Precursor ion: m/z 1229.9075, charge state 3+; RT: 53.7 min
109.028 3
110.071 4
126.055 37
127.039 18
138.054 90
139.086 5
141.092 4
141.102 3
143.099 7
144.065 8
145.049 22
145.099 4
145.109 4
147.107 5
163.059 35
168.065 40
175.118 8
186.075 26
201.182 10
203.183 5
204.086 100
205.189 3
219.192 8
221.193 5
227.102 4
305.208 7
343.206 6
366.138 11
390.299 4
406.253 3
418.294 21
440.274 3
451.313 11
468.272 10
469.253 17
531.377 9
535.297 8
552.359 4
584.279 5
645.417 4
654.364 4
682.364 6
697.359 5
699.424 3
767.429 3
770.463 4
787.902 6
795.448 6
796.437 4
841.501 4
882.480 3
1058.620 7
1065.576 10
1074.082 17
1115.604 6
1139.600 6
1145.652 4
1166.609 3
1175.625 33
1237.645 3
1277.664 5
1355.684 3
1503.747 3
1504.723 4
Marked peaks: 138.054 = HexNAc fragment oxonium; 144.065 = HexNAc fragment oxonium; 168.065 = HexNAc-2H2O oxonium; 175.118 = y1; 186.075 = HexNAc-H2O oxonium; 204.086 = HexNAc oxonium; 366.138 = HexHexNAc oxonium; 390.299 = a1; 418.294 = b1; 469.253 = y3; 531.377 = b2; 584.279 = y4; 645.417 = b3; 697.359 = y5; 796.437 = y6; 1074.082 = Y0^2+; 1139.600 = y9; 1175.625 = Y1^2+; 1355.684 = y11
Ranked matches:
- [+304.2054]-LLN[+1540.5285]FTDTELVIDFFR - 90%
Mods: an iTRAQ 8-plex tag on the N-terminus and an N-glycan of composition HexNAc2Hex7 on N3
Molecular formula: C152[13C]7H251N24[15N]O73
Calculated monoisotopic mass: 3686.6902 Da
Precursor error: +2.8 ppm
Matched intensity: 56%
Backbone bonds with an ion: 10 of 14
Source protein: Snake venom 5'-nucleotidase (Nt5e, A0A0V1JN66)
Location: 520-534
Organism: Trichinella pseudospiralis
Neutral mass: 3686.701 Da

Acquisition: The sample was taken from Trichinella pseudospiralis. The sample: material: excretory-secretory products of muscle larvae; time: muscle larva stage; isolates mixed: USA, Australia, Russia (2 channels each). The protease used was trypsin. Mass spectrometer: Q Exactive.